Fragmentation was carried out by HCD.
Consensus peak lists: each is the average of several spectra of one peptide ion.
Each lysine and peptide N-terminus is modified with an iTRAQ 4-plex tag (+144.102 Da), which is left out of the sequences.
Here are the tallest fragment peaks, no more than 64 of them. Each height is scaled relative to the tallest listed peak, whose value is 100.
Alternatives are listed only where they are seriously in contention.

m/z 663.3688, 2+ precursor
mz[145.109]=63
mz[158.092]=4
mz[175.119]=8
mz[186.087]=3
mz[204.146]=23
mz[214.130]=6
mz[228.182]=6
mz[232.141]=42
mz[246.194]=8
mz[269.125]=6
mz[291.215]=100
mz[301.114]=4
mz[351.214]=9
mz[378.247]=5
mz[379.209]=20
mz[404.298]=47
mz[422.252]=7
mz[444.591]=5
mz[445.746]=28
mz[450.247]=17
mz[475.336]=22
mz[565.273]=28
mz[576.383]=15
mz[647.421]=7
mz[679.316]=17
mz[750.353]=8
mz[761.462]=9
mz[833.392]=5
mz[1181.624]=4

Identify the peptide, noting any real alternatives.
SFADNATALK
Certainty: firm

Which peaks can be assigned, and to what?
{"y1": 291.215, "cleaved tag": 145.109, "y2": 404.298, "b1": 232.141, "b4": 565.273, "a1": 204.146, "y3": 475.336, "b2": 379.209, "b5": 679.316, "b3": 450.247, "y4": 576.383, "a2": 351.214, "y6": 761.462, "b6": 750.353, "a3": 422.252, "y5": 647.421, "b7-H2O": 833.392, "ADN internal": 301.114, "NA-CO internal": 158.092, "NA internal": 186.087}

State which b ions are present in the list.
b1, b2, b3, b4, b5 and b6.

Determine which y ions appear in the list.
y1, y2, y3, y4, y5 and y6.